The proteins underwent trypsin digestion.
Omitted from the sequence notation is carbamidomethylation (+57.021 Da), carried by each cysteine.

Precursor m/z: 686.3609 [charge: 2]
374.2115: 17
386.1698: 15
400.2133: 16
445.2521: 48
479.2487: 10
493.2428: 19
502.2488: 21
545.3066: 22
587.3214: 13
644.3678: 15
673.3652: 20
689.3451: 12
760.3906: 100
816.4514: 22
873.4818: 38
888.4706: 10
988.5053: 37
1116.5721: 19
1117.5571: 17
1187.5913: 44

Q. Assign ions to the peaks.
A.
y4: 374.2115
y5: 445.2521
y6: 673.3652
y7: 760.3906
y8: 873.4818
y9: 988.5053
y11: 1116.5721
y12: 1187.5913

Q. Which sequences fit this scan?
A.
  IAAGADISK[+100.0160]AAAGR, 90%

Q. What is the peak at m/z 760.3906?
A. The ion at m/z 760.3906 is y7, corresponding to the last 7 residues (SKAAAGR), charge 1+.

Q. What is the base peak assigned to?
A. The m/z 760.3906 peak is y7, meaning the last 7 residues (SKAAAGR), charge 1+.